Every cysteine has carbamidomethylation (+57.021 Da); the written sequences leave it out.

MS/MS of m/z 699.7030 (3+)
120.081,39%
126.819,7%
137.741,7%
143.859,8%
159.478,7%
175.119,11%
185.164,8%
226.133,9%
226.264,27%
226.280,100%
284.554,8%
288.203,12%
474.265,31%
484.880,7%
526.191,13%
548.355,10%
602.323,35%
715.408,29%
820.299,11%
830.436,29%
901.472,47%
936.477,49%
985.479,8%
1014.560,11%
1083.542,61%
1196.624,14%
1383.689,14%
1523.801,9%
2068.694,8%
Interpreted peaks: y1 +R = 175.12, y2 +L = 288.20, y4 +GE = 474.27, y5 +Q = 602.32, y6 +I = 715.41, y7 +D = 830.44, y8 +A = 901.47, y9 +L = 1014.56, b5 = 548.36, b9 = 936.48, b10 +F = 1083.54, b11 +L = 1196.62, a2 = 185.16, imm. F = 120.08
Assignment: LVVVHSDADFLADIQGELR
Match probability: 99%
Formula: C93H149N25O30
Monoisotopic mass: 2096.0902 Da
Backbone bonds with an ion: 10 of 18
Source protein: isoleucine--tRNA ligase (CHLRE_16g651750v5, A8J9F3)
Location: 870-888
Measured neutral mass: 2096.087 Da
Stretches of unproven order: L1-H5, S6-D9, G16-E17

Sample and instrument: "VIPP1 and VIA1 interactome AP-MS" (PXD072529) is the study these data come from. Species in the dataset: Synechocystis sp. PCC 6803 and Chlamydomonas reinhardtii. Digestion enzyme: trypsin. Fragmentation by HCD.